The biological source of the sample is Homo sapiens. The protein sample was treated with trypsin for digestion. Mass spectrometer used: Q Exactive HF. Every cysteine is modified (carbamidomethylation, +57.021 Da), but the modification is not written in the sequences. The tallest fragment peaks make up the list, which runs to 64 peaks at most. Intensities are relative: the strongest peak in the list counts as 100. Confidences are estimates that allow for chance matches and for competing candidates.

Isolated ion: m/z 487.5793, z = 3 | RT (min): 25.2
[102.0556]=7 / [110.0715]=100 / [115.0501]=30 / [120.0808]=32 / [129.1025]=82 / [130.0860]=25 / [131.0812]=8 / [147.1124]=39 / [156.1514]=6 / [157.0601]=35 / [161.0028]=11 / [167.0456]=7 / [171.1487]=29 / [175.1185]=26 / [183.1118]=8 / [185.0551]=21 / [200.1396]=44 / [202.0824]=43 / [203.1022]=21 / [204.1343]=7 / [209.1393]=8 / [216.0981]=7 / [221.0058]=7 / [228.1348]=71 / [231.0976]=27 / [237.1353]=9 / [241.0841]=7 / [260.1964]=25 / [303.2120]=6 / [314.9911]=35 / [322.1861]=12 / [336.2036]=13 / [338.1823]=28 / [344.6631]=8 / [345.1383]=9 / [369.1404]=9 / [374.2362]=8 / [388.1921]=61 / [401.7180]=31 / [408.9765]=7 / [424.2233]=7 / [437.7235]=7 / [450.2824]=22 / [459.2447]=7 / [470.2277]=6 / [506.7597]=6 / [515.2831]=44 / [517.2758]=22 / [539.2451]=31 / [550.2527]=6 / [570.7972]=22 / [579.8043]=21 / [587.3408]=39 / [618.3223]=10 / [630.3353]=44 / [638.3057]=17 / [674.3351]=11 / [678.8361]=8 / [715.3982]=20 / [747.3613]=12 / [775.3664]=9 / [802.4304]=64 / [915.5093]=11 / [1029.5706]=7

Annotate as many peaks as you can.
immonium E 102.0556
immonium H 110.0715
immonium F 120.0808
y1-H2O 129.1025
y1-NH3 130.0860
y1 147.1124
b2-NH3 185.0551
NL-CO internal 200.1396
b2 202.0824
TE-CO internal 203.1022
NT internal 216.0981
NL internal 228.1348
TE internal 231.0976
y2 303.2120
NTE internal 345.1383
y6++ 401.7180
y3 450.2824
y8++ 515.2831
y9-H2O++ 570.7972
y9++ 579.8043
y4 587.3408
y11-NH3++ 678.8361
y5 715.3982
y6 802.4304
y7 915.5093

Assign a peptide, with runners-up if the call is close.
SNTENLSQHFRK (confidence 99%)